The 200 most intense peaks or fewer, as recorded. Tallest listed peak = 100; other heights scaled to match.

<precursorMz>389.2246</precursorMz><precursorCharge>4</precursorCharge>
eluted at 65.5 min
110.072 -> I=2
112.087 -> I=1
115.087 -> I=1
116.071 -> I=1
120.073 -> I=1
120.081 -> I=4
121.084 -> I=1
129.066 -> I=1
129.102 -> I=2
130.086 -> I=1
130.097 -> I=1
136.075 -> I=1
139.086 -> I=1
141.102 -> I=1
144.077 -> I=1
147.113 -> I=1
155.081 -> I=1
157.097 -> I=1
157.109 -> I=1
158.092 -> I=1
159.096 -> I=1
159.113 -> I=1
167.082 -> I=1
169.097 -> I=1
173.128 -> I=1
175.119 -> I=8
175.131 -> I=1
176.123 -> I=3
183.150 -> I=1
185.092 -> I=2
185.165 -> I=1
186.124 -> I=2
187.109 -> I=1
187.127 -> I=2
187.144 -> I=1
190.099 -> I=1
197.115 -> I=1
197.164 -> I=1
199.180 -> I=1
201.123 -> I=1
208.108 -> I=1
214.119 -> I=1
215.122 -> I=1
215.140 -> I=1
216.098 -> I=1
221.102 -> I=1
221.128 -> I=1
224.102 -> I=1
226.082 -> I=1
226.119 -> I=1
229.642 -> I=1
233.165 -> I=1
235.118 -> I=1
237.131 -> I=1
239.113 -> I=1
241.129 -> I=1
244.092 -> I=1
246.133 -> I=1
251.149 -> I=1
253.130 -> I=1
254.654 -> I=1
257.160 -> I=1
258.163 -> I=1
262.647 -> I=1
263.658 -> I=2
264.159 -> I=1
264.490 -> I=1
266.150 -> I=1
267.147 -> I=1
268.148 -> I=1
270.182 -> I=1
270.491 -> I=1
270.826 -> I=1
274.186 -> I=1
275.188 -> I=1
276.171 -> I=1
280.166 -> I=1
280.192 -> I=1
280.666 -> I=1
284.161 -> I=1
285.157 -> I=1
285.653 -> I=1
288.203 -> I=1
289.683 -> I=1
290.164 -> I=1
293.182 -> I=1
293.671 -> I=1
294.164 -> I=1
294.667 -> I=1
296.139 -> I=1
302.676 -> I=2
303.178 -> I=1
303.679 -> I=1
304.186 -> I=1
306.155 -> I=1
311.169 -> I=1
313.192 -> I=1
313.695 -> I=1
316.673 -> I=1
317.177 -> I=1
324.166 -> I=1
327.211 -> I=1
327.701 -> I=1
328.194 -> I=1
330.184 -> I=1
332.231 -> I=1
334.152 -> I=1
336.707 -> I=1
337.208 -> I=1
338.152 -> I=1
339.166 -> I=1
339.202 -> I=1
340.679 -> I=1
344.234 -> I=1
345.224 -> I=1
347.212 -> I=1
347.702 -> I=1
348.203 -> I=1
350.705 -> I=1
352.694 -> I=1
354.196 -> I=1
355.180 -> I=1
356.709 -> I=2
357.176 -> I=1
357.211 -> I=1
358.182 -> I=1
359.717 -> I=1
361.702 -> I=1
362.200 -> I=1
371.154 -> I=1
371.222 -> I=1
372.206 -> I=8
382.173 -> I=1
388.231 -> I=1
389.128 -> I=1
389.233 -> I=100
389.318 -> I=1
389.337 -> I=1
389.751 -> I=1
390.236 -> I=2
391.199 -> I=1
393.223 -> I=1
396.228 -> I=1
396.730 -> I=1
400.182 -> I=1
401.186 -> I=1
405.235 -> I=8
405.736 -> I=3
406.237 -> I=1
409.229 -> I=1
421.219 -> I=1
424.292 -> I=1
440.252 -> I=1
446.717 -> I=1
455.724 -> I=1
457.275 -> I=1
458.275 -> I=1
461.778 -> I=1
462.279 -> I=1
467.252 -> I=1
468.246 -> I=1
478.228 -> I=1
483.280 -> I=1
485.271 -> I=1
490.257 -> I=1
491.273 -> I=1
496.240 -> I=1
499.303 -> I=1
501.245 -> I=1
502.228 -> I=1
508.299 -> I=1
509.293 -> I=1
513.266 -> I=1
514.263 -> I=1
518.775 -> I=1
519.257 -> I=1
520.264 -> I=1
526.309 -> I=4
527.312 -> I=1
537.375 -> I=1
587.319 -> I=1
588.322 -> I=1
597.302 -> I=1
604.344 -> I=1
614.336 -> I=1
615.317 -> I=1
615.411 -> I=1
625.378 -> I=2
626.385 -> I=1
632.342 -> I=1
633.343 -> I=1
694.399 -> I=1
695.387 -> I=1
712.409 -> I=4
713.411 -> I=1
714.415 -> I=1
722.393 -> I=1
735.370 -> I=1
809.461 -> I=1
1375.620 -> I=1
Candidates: {"FKNELLPSVHTLR": 0.99}
Mods: none
Formula: C71H116N20O19
Calculated monoisotopic mass: 1552.8726 Da
Precursor error: -2.1 ppm
Bond coverage: 9 of 12
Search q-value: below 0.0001
Precursor neutral mass: 1552.869 Da
Stretches of unproven order: F1-K2, N3-E4, H10-T11
Explained peaks: 110.072 (H immonium) | 112.087 (R-NH3 immonium) | 120.081 (F immonium) | 121.084 (F immonium+i) | 157.097 (internal PS-CO) | 157.109 (y(1)-H2O) | 158.092 (y(1)-NH3) | 159.096 (y(1)-NH3+i) | 159.113 (internal SV-CO) | 167.082 (internal PS-H2O) | 169.097 (internal SV-H2O) | 175.119 (y(1)) | 185.092 (internal PS) | 186.124 (y(3)-H2O^2) | 187.109 (internal SV) | 187.144 (internal TL-CO) | 215.140 (internal TL) | 216.098 (internal NE-CO) | 221.102 (internal HT-H2O) | 226.082 (internal NE-H2O) | 239.113 (internal HT) | 244.092 (internal NE) | 254.654 (y(4)-H2O^2) | 258.163 (b(2)-H2O) | 263.658 (y(4)^2) | 264.159 (y(4)^2+i) | 266.150 (internal PSV-H2O) | 270.491 (y(7)^3) | 270.826 (y(7)^3+i) | 276.171 (b(2)) | 284.161 (internal PSV) | 288.203 (y(2)) | 304.186 (y(5)-H2O^2) | 306.155 (internal SVH-H2O) | 313.192 (y(5)^2) | 313.695 (y(5)^2+i) | 316.673 (b(5)^2) | 317.177 (b(5)^2+i) | 324.166 (internal SVH) | 339.166 (internal NEL-H2O) | 347.702 (y(6)-H2O^2) | 348.203 (y(6)-H2O^2+i) | 356.709 (y(6)^2) | 357.176 (internal NEL) | 357.211 (y(6)^2+i) | 358.182 (internal NEL+i) | 372.206 (b(3)-H2O) | 396.228 (y(7)-H2O^2) | 396.730 (y(7)-H2O^2+i) | 405.235 (y(7)^2) | 405.736 (y(7)^2+i) | 406.237 (y(7)^2+2i) | 421.219 (internal PSVH) | 461.778 (y(8)^2) | 462.279 (y(8)^2+i) | 485.271 (internal KNEL) | 501.245 (b(4)-H2O) | 502.228 (b(4)-NH3) | 508.299 (y(4)-H2O) | 519.257 (b(4)) | 520.264 (b(4)+i) | 526.309 (y(4)) | 527.312 (y(4)+i) | 604.344 (a(5)) | 615.317 (b(5)-NH3) | 625.378 (y(5)) | 626.385 (y(5)+i) | 632.342 (b(5)) | 633.343 (b(5)+i) | 694.399 (y(6)-H2O) | 695.387 (y(6)-NH3) | 712.409 (y(6)) | 713.411 (y(6)+i) | 714.415 (y(6)+2i) | 809.461 (y(7))

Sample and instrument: organism=Nematostella vectensis. The proteins underwent trypsin digestion. The instrument was Q Exactive, and the fragmentation method was HCD.